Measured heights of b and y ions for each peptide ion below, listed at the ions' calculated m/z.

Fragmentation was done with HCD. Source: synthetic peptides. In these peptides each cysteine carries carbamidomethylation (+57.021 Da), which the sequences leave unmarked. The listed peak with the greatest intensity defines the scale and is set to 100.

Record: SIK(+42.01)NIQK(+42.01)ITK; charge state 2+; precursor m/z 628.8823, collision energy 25
147.11/6 (y1)
201.12/11 (b2)
248.16/15 (y2)
361.24/6 (y3)
371.23/23 (b3)
485.27/6 (b4)
528.82/100 (y8^2+)
531.35/9 (y4)
585.37/4 (y9^2+)
598.36/8 (b5)
659.41/25 (y5)
726.41/2 (b6)
772.49/15 (y6)
886.54/48 (y7)
896.52/3 (b7)
1009.60/3 (b8)
1056.64/34 (y8)
1110.65/2 (b9)

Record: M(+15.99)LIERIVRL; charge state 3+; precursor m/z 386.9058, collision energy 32
132.10/4 (y1)
261.13/1 (b2)
288.20/5 (y2)
328.73/15 (y5^2+)
387.27/19 (y3)
393.25/96 (y6^2+)
449.80/100 (y7^2+)
500.36/14 (y4)
506.34/25 (y8^2+)

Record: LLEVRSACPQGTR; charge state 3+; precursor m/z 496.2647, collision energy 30
175.12/3 (y1)
227.18/9 (b2)
279.65/7 (y5^2+)
333.19/4 (y3)
461.25/3 (y4)
516.75/3 (y9^2+)
558.30/15 (y5)
566.29/25 (y10^2+)
630.81/100 (y11^2+)
687.35/43 (y12^2+)
718.33/1 (y6)
769.46/1 (b7)
789.37/1 (y7)
876.40/2 (y8)
929.49/3 (b8)

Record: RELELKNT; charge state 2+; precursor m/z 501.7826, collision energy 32
120.07/6 (y1)
234.11/17 (y2)
286.15/3 (b2)
362.20/7 (y3)
399.24/5 (b3)
442.25/50 (b7^2+)
528.28/60 (b4)
641.36/71 (b5)
769.46/100 (b6)

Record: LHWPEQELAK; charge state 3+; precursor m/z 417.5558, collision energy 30
147.11/38 (y1)
218.15/46 (y2)
219.12/10 (b3^2+)
251.15/73 (b2)
267.64/3 (b4^2+)
331.23/36 (y3)
332.17/8 (b5^2+)
437.23/100 (b3)
460.28/47 (y4)
517.26/5 (b8^2+)
534.28/9 (b4)
588.34/30 (y5)
663.32/25 (b5)
717.38/5 (y6)
814.43/6 (y7)

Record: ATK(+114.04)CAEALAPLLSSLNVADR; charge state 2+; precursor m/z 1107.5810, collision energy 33
175.12/14 (y1)
361.18/5 (y3)
415.23/6 (b3)
460.25/3 (y4)
574.29/3 (y5)
575.26/6 (b4)
646.30/5 (b5)
687.38/3 (y6)
774.41/8 (y7)
775.34/6 (b6)
846.38/9 (b7)
861.44/13 (y8)
959.46/8 (b8)
974.53/6 (y9)
1030.50/10 (b9)
1087.61/3 (y10)
1184.66/100 (y11)
1255.70/48 (y12)
1368.78/20 (y13)
1439.82/19 (y14)
1568.86/11 (y15)
1639.90/9 (y16)
1640.87/5 (b15)
1799.93/7 (y17)

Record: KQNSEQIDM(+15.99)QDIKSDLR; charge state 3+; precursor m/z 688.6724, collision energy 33
175.12/13 (y1)
257.16/5 (b2)
288.20/100 (y2)
309.68/3 (y5^2+)
358.17/1 (b6^2+)
366.22/6 (y6^2+)
371.20/3 (b3)
403.23/3 (y3)
423.74/2 (y7^2+)
458.24/2 (b4)
472.23/1 (b8^2+)
490.26/18 (y4)
561.28/5 (y9^2+)
587.28/6 (b5)
618.36/19 (y5)
618.80/3 (y10^2+)
675.34/2 (y11^2+)
715.34/8 (b6)
731.44/11 (y6)
739.37/1 (y12^2+)
828.42/4 (b7)
846.47/10 (y7)
888.91/3 (b15^2+)
904.43/2 (y15^2+)
943.45/5 (b8)
968.46/1 (y16^2+)
974.53/4 (y8)
1121.56/1 (y9)
1236.59/2 (y10)

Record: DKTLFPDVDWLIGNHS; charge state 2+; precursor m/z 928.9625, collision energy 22
243.11/8 (y2)
244.13/15 (b2)
345.18/11 (b3)
357.15/3 (y3)
414.17/21 (y4)
458.26/31 (b4)
527.26/11 (y5)
605.33/100 (b5)
626.80/3 (y11^2+)
640.34/4 (y6)
700.34/4 (y12^2+)
702.38/3 (b6)
807.40/5 (y14^2+)
807.91/2 (b14^2+)
817.41/7 (b7)
826.42/20 (y7)
871.45/20 (y15^2+)
876.44/28 (b15^2+)
916.48/8 (b8)
941.45/11 (y8)
1031.50/13 (b9)
1040.52/8 (y9)
1155.54/3 (y10)
1217.58/2 (b10)
1252.60/94 (y11)
1330.67/4 (b11)
1399.66/16 (y12)
1512.75/3 (y13)

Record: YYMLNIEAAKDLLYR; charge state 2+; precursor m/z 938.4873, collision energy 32
175.12/10 (y1)
327.13/100 (b2)
338.18/7 (y2)
451.27/6 (y3)
458.17/41 (b3)
539.80/3 (y9^2+)
564.35/31 (y4)
571.26/7 (b4)
596.34/5 (y10^2+)
653.36/15 (y11^2+)
679.38/17 (y5)
685.30/11 (b5)
709.90/20 (y12^2+)
775.42/31 (y13^2+)
798.39/7 (b6)
807.47/17 (y6)
856.96/8 (y14^2+)
878.51/26 (y7)
949.55/46 (y8)
1078.59/82 (y9)
1191.67/34 (y10)
1305.72/52 (y11)
1312.62/3 (b11)
1418.80/17 (y12)
1549.84/10 (y13)

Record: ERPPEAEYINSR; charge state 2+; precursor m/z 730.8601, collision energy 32
175.12/12 (y1)
286.15/69 (b2)
539.76/6 (y9^2+)
588.29/69 (y10^2+)
609.30/6 (b5)
652.34/19 (y5)
666.34/62 (y11^2+)
809.38/12 (b7)
852.42/19 (y7)
972.44/12 (b8)
1078.52/12 (y9)
1085.53/6 (b9)
1175.57/100 (y10)